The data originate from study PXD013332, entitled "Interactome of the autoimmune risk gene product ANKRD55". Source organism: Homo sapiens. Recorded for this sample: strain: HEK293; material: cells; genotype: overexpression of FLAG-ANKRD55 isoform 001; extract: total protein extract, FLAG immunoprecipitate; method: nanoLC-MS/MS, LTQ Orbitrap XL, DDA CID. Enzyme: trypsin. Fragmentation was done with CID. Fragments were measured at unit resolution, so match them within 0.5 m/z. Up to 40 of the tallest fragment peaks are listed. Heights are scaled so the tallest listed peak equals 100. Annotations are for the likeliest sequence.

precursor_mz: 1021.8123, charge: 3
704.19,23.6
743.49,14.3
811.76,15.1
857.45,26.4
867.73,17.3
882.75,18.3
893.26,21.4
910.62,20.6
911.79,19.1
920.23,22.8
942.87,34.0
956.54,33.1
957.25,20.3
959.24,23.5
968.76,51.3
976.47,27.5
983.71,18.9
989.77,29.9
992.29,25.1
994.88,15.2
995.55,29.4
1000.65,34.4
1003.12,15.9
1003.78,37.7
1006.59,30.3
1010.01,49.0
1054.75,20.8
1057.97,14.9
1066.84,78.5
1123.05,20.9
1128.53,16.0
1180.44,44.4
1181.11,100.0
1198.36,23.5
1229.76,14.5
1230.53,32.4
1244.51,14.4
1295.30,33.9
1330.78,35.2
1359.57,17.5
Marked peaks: 704.19 [b7], 743.49 [y7], 811.76 [y16(2+)], 857.45 [y8], 893.26 [y17(2+)], 942.87 [y18(2+)], 956.54 [y9], 957.25 [b18(2+)], 1054.75 [b20(2+)], 1066.84 [y20(2+)], 1123.05 [y21(2+)], 1180.44 [b11 or y22(2+)], 1230.53 [y23(2+)], 1359.57 [y25(2+)]
Ranking:
#1 GDSSEEVDLTM(ox)VYQAASNGDVNALTAVIR with a sodium ion in place of a proton (+21.982 Da) (unlocalised) [possible, 40%]
#2 another sequence or form [possible, 60%]
Neutral mass: 3062.415 Da